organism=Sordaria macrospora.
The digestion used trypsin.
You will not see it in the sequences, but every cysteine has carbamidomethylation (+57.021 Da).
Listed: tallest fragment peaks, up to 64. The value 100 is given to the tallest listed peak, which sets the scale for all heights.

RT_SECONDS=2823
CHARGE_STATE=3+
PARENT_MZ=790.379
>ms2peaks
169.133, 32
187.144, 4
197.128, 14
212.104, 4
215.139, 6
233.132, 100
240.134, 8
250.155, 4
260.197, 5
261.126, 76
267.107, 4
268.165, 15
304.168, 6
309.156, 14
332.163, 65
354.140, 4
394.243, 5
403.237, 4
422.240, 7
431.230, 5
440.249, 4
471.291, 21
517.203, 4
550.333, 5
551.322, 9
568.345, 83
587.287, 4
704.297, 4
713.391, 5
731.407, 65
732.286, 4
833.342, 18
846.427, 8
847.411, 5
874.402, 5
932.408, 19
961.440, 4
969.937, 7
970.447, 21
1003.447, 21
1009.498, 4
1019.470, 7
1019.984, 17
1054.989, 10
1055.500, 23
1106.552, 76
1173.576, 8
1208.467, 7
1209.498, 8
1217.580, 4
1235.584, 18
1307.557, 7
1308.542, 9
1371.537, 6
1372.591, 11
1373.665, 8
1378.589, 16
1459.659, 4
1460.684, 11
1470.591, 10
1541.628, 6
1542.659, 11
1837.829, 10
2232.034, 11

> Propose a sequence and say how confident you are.
M[+15.9949]LAVTSQYSHEPYDYPPNIK 0.99

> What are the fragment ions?
y2 (260.197) | y4 (471.291) | y5 (568.345) | y6 (731.407) | y7 (846.427) | y8 (1009.498) | y9 (1106.552) | y10 (1235.584) | y12 (1459.659) | y15 (1837.829) | y16 2+ (969.937) | y17 2+ (1019.470) | y18 2+ (1054.989) | b2 (261.126) | b3 (332.163) | b4 (431.230) | y5-NH3 (551.322) | y10-H2O (1217.580) | y16-NH3 2+ (961.440) | b2-CH4SO (197.128) | b3-CH4SO (268.165) | a2 (233.132) | a3 (304.168) | a4 (403.237) | PN internal (212.104) | HE internal (267.107) | PPN internal (309.156) | SHE internal (354.140) | PPNI internal (422.240) | YSHE internal (517.203)

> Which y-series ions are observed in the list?
y2, y4, y5, y6, y7, y8, y9, y10, y12, y15, y16, y17 and y18.

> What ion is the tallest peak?
The peak at m/z 233.132 comes from a2, that is, the first 2 residues (ML), charge 1+, minus CO.

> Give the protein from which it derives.
BAR domain-containing protein (SMACR_12585, A0A8S9A0N5), residues 63 to 82.

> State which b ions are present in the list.
b2, b3 and b4.